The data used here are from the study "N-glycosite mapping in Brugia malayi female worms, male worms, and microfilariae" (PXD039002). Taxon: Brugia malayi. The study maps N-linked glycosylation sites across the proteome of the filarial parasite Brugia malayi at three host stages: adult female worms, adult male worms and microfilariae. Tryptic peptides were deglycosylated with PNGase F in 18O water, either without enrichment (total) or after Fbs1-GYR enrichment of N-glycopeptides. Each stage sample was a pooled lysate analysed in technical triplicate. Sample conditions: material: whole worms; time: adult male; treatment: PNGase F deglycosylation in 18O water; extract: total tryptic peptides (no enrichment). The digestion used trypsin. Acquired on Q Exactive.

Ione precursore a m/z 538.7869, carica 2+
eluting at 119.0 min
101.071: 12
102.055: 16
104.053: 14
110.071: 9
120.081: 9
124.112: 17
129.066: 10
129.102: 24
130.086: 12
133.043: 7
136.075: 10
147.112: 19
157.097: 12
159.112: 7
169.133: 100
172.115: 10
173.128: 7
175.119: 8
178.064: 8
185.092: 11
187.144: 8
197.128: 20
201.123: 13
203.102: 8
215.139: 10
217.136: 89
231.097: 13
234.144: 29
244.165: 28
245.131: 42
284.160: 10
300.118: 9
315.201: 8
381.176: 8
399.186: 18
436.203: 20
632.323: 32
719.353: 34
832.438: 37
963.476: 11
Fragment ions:
* 147.112 = y1
* 234.144 = y2
* 436.203 = y4
* 632.323 = y6
* 719.353 = y7
* 832.438 = y8
* 963.476 = y9
* 245.131 = b2
* 129.102 = y1-H2O
* 130.086 = y1-NH3
* 217.136 = a2
* 157.097 = int SP-CO
* 169.133 = int PV-CO
* 173.128 = int IS-CO
* 185.092 = int SP
* 197.128 = int PV
* 201.123 = int IS
* 284.160 = int SPV
* 399.186 = int PVSD
* 104.053 = imm M
Assignment: IMISPVSDSK (prob. 99%)
Modified residues: none; Formula: C46H81N11O16S; Theoretical neutral mass: 1075.5583 Da; Precursor error: +0.8 ppm; Explained intensity: 72%; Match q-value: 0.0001; Precursor neutral mass: 1075.559 Da